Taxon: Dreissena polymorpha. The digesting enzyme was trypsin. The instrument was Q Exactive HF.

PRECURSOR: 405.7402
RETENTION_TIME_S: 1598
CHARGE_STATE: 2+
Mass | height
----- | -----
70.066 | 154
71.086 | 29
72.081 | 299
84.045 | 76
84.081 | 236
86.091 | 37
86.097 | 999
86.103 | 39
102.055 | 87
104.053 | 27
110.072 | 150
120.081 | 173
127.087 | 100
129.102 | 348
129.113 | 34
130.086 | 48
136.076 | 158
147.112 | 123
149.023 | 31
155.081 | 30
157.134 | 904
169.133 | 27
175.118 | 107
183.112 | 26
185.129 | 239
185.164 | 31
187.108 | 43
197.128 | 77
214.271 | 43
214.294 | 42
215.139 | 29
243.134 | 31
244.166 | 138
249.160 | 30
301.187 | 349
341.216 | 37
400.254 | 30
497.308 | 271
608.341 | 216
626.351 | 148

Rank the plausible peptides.
AIEPVGPK
Assignment confidence: 99%

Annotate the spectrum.
imm(P) = 70.066; imm(V) = 72.081; imm(E-H2O) = 84.045; imm(K-NH3) = 84.081; imm(L/I) = 86.097; imm(E) = 102.055; internal GP-CO = 127.087; y1-H2O = 129.102; y1-NH3 = 130.086; y1 = 147.112; internal GP = 155.081; a2 = 157.134; internal PV-CO = 169.133; b2 = 185.129; internal PV = 197.128; internal IE-CO = 215.139; internal IE = 243.134; y2 = 244.166; y5^2+ = 249.160; y3 = 301.187; y4 = 400.254; y5 = 497.308; y6-H2O = 608.341; y6 = 626.351

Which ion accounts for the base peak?
The peak at m/z 86.097 is the ion imm(L/I), which here means the immonium ion of leucine or isoleucine.

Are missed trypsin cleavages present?
Missed sites: 0.

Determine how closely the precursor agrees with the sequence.
Against the calculated m/z of 405.7396, the error is +1.4 ppm.

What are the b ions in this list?
b2.